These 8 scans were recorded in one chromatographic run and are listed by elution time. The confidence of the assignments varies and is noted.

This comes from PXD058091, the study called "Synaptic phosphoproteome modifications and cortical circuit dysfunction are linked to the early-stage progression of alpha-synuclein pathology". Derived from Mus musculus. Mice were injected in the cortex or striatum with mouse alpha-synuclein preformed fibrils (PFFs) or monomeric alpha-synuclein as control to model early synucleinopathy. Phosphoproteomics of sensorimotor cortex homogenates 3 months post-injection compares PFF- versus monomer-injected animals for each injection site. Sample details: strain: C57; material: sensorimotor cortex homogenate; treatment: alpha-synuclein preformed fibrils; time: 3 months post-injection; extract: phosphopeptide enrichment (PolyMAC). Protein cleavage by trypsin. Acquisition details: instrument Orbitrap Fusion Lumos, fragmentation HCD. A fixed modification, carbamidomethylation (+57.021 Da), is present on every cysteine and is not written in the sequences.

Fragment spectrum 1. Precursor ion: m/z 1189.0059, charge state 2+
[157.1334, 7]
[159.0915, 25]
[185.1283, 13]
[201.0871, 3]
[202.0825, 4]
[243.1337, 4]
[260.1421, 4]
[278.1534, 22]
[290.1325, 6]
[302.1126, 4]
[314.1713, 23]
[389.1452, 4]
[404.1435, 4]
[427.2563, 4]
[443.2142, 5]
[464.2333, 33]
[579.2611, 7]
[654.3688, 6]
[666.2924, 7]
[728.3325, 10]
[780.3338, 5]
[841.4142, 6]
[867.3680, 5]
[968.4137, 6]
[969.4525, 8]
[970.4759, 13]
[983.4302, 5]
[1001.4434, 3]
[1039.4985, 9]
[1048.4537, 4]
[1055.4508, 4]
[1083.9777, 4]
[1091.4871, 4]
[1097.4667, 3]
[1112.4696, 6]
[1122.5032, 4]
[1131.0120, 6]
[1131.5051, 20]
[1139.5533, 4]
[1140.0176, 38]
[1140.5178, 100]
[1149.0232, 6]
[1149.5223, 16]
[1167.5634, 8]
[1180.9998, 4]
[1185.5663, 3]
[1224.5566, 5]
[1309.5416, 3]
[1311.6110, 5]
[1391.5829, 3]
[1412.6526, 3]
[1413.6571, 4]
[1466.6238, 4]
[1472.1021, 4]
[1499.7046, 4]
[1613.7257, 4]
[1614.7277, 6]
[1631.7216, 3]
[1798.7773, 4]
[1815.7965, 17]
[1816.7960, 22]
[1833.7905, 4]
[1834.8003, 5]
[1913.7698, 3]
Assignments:
mz,ion
1140.5178,precursor-H3PO4²⁺ isotope
1140.0176,precursor-H3PO4²⁺
464.2333,y3
159.0915,W immonium
314.1713,b3
1816.7960,b17-H3PO4 isotope
278.1534,y2
1815.7965,b17-H3PO4
185.1283,b2
970.4759,b8
1039.4985,b9-H3PO4
1167.5634,b10-H3PO4
666.2924,y5
579.2611,y4
157.1334,a2
968.4137,y8
1112.4696,y10
1614.7277,b15-H3PO4 isotope
780.3338,y6
867.3680,y7
1311.6110,b12-H3PO4
983.4302,y17-H3PO4²⁺
443.2142,internal AELE
202.0825,internal SN
1055.4508,y9
427.2563,b4
404.1435,internal SNSD
243.1337,internal EL
1613.7257,b15-H3PO4
260.1421,y2-H2O
1413.6571,b13-H3PO4 isotope
302.1126,internal DW
389.1452,internal SDW
1499.7046,b14-H3PO4
201.0871,internal AE
1391.5829,b12-H2O
1913.7698,b17
1412.6526,b13-H3PO4
1001.4434,b18-H3PO4²⁺
1309.5416,y12-H3PO4
Interpretation: IAELEEERS(+79.97)QGSTSNSDWMK
Confidence: confident
Elemental formula: C94H150N27O41PS | Bonds covered: 13 of 19 | Observed mass: 2375.997 Da

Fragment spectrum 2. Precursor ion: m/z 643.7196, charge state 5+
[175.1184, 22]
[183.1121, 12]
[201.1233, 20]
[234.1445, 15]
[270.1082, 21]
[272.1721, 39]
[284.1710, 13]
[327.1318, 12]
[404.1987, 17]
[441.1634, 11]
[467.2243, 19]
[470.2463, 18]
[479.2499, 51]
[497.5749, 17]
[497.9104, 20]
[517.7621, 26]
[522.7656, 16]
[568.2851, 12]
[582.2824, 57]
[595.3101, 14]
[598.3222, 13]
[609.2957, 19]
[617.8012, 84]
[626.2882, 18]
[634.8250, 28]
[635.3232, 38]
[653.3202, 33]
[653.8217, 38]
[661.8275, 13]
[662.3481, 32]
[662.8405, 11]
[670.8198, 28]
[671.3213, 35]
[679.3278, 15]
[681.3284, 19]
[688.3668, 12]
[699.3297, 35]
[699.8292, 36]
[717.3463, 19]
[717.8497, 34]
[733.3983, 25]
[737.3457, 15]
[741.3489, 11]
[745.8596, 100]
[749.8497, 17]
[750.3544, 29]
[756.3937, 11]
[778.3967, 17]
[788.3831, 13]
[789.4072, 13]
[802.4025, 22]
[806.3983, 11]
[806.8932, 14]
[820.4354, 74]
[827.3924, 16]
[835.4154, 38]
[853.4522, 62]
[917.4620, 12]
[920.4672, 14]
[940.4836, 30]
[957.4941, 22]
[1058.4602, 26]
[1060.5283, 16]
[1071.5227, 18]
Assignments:
mz,ion
745.8596,b13²⁺
617.8012,b10²⁺
853.4522,y8
582.2824,b9²⁺
653.8217,b11²⁺ isotope
699.8292,y14²⁺ isotope
699.3297,y14²⁺
671.3213,y13²⁺ isotope
653.3202,b11²⁺
940.4836,y9
750.3544,y15²⁺ isotope
670.8198,y13²⁺
517.7621,b8²⁺
802.4025,b14²⁺
270.1082,internal PGD
497.9104,b13³⁺ isotope
609.2957,b10-NH3²⁺
717.3463,b12²⁺
1071.5227,y10
404.1987,b6²⁺
497.5749,b13³⁺
749.8497,y15²⁺
679.3278,b5
737.3457,b13-NH3²⁺
806.8932,y16²⁺ isotope
920.4672,b7
284.1710,y2
598.3222,y5
327.1318,internal GPGD
741.3489,y15-NH3²⁺
756.3937,y7
806.3983,y16²⁺
Interpretation: RQQHEQLNEAAQGILTGPGDMSPSASQVHK
Confidence: confident
Elemental formula: C133H216N44O47S | Bonds covered: 19 of 29 | Observed mass: 3213.562 Da

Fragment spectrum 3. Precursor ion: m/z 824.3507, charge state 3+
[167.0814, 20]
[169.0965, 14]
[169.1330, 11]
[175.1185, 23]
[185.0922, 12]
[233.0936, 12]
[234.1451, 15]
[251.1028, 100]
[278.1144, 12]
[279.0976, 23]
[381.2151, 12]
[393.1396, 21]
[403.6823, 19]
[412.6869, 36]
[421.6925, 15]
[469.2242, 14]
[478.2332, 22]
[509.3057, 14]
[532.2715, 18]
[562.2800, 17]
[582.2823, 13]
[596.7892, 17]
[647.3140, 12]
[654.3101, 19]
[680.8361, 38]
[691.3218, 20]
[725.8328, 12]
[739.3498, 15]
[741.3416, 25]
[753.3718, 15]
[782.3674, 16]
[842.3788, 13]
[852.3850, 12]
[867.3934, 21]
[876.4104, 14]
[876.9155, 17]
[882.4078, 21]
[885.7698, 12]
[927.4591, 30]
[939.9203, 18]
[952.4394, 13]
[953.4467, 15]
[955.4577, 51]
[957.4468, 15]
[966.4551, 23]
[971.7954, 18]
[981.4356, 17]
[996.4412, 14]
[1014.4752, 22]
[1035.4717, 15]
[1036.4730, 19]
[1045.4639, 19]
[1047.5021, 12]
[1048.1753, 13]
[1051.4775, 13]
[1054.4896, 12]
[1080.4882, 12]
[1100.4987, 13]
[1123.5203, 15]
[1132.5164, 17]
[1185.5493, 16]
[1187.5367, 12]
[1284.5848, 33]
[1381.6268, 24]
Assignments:
mz,ion
251.1028,a2
955.4577,y18-H3PO4²⁺
1284.5848,y11
1381.6268,y12
279.0976,b2
478.2332,internal DKFS
393.1396,b3
882.4078,y7
691.3218,y12²⁺
876.9155,y16-H3PO4²⁺ isotope
782.3674,y14-H3PO4²⁺
753.3718,y6
234.1451,y2
876.4104,y16-H3PO4²⁺
509.3057,y4
996.4412,y8-NH3
1100.4987,y9
381.2151,y3
725.8328,y13-H3PO4²⁺
1187.5367,y10
Interpretation: DYNASASTIS(+79.97)PPSSMEEDKFSK
Confidence: confident
Elemental formula: C101H156N25O43PS | Bonds covered: 11 of 21 | Observed mass: 2470.030 Da

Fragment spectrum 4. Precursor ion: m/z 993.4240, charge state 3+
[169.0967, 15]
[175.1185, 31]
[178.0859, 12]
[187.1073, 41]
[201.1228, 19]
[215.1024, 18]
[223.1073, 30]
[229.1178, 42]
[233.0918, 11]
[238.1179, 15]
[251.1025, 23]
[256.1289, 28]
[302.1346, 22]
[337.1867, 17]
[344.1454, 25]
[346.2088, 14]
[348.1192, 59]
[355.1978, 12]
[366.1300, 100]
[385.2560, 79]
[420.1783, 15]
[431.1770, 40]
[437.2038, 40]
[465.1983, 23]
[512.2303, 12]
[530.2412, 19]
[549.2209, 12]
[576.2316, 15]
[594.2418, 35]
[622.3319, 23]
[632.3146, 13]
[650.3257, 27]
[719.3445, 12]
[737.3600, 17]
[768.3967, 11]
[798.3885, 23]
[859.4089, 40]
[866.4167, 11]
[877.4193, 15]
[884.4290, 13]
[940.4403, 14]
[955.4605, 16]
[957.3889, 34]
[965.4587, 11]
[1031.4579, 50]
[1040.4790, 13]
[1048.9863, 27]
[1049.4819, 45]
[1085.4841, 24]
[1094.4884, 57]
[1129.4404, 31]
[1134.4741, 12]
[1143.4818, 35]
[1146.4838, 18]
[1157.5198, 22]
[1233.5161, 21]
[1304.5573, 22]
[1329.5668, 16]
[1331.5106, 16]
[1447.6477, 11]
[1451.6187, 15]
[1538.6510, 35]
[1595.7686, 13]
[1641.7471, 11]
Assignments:
mz,ion
366.1300,b3
385.2560,y3
348.1192,b3-H2O
1094.4884,y22-H3PO4²⁺
1031.4579,y10-H3PO4
229.1178,internal VE
187.1073,internal SV
859.4089,y8-H3PO4
437.2038,a4
431.1770,internal SDVE
1538.6510,y15-H3PO4
1143.4818,y22²⁺
594.2418,b5
957.3889,y8
1129.4404,y10
175.1185,y1
223.1073,a2
256.1289,internal PAS
344.1454,internal DVE
251.1025,b2
465.1983,b4
302.1346,internal SDV
1304.5573,y13-H3PO4
1233.5161,y12-H3PO4
201.1228,internal VT
215.1024,internal DV
1146.4838,y11-H3PO4
1331.5106,y12
169.0967,internal PA
238.1179,internal PAS-H2O
576.2316,b5-H2O
1451.6187,y14-H3PO4
632.3146,y5
1134.4741,y22-H2O²⁺
355.1978,internal VPAS
233.0918,b2-H2O
Interpretation: YSDVEVPASVTGHSFASDGDSGT(+79.97)CSPLR
Confidence: unlikely
Not ruled out: YSDVEVPASVTGHSFASDGDS(+79.97)GTCSPLR (unlikely); YSDVEVPASVTGHSFASDGDSGTCS(+79.97)PLR (unlikely)
Too few site-determining ions to place the modification firmly.
Observed mass: 2977.250 Da

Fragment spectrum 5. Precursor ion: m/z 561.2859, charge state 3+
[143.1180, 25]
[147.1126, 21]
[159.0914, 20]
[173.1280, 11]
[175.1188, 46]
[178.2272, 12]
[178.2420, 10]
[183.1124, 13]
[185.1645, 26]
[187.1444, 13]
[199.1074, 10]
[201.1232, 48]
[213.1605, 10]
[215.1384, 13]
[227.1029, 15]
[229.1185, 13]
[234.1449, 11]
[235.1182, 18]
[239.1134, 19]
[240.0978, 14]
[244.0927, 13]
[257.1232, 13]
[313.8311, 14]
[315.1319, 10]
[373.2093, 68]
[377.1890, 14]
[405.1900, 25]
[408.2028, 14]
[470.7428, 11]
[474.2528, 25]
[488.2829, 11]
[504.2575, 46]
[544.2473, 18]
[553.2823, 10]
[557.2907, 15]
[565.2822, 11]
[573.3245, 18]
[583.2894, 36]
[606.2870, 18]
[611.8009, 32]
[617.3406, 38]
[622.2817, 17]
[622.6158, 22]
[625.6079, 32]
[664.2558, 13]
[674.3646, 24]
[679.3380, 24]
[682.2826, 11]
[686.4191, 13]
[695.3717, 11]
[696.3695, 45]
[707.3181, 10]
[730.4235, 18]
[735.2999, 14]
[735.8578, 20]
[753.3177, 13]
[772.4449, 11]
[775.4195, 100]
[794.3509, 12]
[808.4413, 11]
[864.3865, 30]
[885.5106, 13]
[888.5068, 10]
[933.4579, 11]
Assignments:
mz,ion
775.4195,y7
373.2093,y3
696.3695,b7-H3PO4
583.2894,b6-H3PO4
474.2528,y4
143.1180,a2
674.3646,y6
147.1126,y1
573.3245,y5
229.1185,y4-NH3²⁺
794.3509,b7
888.5068,y8
Interpretation: GIS(+79.97)QTNLITTVTPEK
Confidence: possible
Not ruled out: GISQT(+79.97)NLITTVTPEK (possible)
Too few site-determining ions to place the modification firmly.
Observed mass: 1680.836 Da

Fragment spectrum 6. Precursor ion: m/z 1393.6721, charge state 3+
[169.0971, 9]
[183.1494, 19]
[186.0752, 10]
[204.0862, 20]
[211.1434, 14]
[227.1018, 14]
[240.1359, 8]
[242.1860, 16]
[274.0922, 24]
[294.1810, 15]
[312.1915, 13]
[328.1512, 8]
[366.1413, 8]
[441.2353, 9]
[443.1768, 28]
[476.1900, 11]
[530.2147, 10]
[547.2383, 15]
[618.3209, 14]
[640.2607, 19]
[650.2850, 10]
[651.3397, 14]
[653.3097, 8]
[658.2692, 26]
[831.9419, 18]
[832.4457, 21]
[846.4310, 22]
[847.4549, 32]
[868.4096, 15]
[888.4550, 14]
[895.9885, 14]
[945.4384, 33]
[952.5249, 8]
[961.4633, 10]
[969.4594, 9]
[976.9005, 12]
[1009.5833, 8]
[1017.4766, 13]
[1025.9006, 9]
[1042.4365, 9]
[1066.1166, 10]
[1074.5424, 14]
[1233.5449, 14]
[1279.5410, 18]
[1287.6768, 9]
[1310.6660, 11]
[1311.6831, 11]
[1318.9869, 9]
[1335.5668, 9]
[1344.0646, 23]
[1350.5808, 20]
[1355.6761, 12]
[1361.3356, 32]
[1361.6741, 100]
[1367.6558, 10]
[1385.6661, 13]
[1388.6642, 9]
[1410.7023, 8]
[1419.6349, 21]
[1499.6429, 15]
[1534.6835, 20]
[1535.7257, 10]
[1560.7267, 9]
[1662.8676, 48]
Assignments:
mz,ion
1662.8676,y15
846.4310,y7
832.4457,y15²⁺ isotope
831.9419,y15²⁺
1074.5424,y9
618.3209,y5
895.9885,y16²⁺
1310.6660,y11
961.4633,y8
1318.9869,y34³⁺
952.5249,y17²⁺
Interpretation: GS(+79.97)YMEVEDNRSQVETEDLILKPGVVHVIDIDRGEEK
Confidence: unlikely
Not ruled out: GSYMEVEDNRS(+79.97)QVETEDLILKPGVVHVIDIDRGEEK (unlikely); GSYMEVEDNRSQVET(+79.97)EDLILKPGVVHVIDIDRGEEK (unlikely); GSY(+79.97)MEVEDNRSQVETEDLILKPGVVHVIDIDRGEEK (unlikely)
Too few site-determining ions to place the modification firmly.
Observed mass: 4177.994 Da

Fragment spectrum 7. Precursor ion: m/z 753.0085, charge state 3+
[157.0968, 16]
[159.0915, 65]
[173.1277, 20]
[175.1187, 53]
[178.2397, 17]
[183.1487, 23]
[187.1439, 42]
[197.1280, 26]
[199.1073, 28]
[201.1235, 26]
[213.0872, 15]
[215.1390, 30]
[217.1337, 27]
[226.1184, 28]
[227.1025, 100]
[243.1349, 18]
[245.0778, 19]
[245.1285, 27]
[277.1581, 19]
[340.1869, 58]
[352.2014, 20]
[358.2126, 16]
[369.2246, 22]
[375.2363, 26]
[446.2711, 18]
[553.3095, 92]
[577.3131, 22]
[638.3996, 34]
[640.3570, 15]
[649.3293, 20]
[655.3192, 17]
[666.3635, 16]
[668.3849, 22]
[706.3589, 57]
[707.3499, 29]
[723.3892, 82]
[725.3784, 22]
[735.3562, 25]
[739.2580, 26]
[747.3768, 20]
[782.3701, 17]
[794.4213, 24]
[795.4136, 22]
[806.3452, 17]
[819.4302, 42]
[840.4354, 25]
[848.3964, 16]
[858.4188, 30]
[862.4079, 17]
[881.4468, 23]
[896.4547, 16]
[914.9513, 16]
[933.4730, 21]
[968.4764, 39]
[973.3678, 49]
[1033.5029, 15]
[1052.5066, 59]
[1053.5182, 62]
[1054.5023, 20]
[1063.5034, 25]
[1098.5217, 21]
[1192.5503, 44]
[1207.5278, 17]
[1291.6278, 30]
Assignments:
mz,ion
706.3589,y6
175.1187,y1
1192.5503,y10
819.4302,y7
858.4188,y15-H3PO4²⁺
1291.6278,y11
375.2363,y3
1063.5034,y9
577.3131,y5
446.2711,y4
782.3701,b8-NH3
358.2126,y3-NH3
Interpretation: TSSPAIQNS(+79.97)VEDELEMATVR
Confidence: possible
Not ruled out: TSS(+79.97)PAIQNSVEDELEMATVR (unlikely); TS(+79.97)SPAIQNSVEDELEMATVR (unlikely); T(+79.97)SSPAIQNSVEDELEMATVR (unlikely)
Too few site-determining ions to place the modification firmly.
Observed mass: 2256.004 Da

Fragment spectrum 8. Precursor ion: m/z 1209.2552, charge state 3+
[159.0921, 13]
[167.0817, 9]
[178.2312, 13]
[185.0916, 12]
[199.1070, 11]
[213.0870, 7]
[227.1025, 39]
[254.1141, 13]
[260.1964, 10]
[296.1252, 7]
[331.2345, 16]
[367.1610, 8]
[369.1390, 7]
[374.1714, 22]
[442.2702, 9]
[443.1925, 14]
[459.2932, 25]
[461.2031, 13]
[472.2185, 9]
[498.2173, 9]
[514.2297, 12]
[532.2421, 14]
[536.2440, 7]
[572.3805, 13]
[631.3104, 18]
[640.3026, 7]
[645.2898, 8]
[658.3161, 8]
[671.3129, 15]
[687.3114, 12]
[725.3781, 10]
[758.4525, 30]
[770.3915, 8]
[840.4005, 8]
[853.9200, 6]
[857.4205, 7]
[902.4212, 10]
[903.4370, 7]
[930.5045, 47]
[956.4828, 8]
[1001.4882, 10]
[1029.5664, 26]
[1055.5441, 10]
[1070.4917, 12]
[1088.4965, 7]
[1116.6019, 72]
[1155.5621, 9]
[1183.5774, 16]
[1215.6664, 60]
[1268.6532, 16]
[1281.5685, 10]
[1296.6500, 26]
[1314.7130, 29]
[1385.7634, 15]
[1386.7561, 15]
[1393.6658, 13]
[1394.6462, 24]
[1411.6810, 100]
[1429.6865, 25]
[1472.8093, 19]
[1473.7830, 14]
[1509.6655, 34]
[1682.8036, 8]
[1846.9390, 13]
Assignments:
mz,ion
1411.6810,b14-H3PO4
1116.6019,y10
1215.6664,y11
930.5045,y8
227.1025,internal PE
1509.6655,b14
758.4525,y6
1029.5664,y9
1296.6500,b13-H3PO4
459.2932,y4
1394.6462,b13
374.1714,internal PEF
1472.8093,y14
631.3104,internal PEFSAV
1183.5774,b12-H3PO4
331.2345,y3
1386.7561,y13 isotope
1385.7634,y13
532.2421,internal PEFSA
461.2031,internal SPEF
572.3805,y5
159.0921,W immonium
1070.4917,b11-H3PO4
185.0916,internal PS
687.3114,b7-H3PO4
199.1070,internal PE-CO
1281.5685,b12
260.1964,y2
472.2185,internal GDWL
167.0817,internal PS-H2O
442.2702,y4-NH3
498.2173,internal PSSPE
1682.8036,b17-H3PO4
645.2898,internal PSSPEF
213.0870,internal DP
Interpretation: T(+79.97)GSESSRPNTALLDPSSPEFSAVVSVGDWLQAIK
Confidence: unlikely
Not ruled out: TGS(+79.97)ESSRPNTALLDPSSPEFSAVVSVGDWLQAIK (unlikely); TGSES(+79.97)SRPNTALLDPSSPEFSAVVSVGDWLQAIK (unlikely); TGSESS(+79.97)RPNTALLDPSSPEFSAVVSVGDWLQAIK (unlikely)
Too few site-determining ions to place the modification firmly.
Observed mass: 3624.744 Da